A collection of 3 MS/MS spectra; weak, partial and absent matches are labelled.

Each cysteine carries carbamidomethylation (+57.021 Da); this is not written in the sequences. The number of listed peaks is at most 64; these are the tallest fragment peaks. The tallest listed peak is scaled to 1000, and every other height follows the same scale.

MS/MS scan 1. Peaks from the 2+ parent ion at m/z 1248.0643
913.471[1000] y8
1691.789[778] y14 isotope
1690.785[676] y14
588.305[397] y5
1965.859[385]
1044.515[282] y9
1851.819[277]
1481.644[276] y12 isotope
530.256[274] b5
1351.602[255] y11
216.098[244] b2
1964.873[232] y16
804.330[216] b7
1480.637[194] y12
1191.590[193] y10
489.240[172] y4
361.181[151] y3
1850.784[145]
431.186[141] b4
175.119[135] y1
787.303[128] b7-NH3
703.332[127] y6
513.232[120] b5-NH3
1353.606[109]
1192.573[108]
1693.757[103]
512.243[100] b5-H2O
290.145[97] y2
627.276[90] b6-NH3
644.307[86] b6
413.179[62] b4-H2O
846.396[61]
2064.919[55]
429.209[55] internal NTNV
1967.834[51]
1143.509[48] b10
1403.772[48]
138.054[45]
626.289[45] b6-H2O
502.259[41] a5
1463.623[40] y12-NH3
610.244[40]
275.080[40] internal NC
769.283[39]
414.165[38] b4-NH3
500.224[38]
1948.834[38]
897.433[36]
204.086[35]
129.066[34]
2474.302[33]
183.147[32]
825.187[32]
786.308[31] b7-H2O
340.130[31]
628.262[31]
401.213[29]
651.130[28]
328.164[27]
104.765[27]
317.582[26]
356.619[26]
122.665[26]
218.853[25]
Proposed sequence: TNTNVNCPIECFMPLDVQADR as its M+1 isotope
Estimated confidence: 0.90

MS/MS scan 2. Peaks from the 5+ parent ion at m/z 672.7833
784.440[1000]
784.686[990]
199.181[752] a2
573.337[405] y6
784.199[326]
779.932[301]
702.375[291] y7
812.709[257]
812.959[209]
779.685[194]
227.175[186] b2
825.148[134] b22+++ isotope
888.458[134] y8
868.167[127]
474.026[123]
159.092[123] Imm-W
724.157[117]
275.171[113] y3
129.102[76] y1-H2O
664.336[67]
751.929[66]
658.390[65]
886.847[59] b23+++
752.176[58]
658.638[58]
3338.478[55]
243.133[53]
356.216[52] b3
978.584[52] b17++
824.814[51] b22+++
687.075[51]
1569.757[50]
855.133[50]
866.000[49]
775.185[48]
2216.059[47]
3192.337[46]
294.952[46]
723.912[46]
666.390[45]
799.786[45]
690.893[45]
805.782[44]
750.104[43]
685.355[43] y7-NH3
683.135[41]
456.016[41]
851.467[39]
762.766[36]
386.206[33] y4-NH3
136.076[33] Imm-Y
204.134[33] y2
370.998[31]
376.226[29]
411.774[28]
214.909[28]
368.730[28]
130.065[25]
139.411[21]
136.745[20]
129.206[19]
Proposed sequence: LIELYKEAGISKDRILIKLSSTWEGIQAGK
Estimated confidence: 0.90

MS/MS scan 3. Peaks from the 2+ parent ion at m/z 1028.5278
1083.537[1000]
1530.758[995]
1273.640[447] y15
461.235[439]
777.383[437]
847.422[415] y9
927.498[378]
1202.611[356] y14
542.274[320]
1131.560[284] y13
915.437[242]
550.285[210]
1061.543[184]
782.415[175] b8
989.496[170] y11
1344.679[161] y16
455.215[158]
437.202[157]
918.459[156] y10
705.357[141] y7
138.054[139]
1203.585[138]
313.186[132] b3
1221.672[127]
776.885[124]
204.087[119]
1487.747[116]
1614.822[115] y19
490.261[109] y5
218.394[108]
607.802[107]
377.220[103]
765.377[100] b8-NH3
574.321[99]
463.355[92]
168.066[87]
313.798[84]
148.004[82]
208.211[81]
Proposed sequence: LAQQQAAAAAAAAAAASQQGSAK as its M+1 isotope
Estimated confidence: 0.50
Competing matches: LAQQ(+0.98)QAAAAAAAAAAASQQGSAK 0.20; LAQQQ(+0.98)AAAAAAAAAAASQQGSAK 0.15

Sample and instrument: Sample species: Homo sapiens. Proteins were subjected to digestion with trypsin. Fragmentation mode: HCD.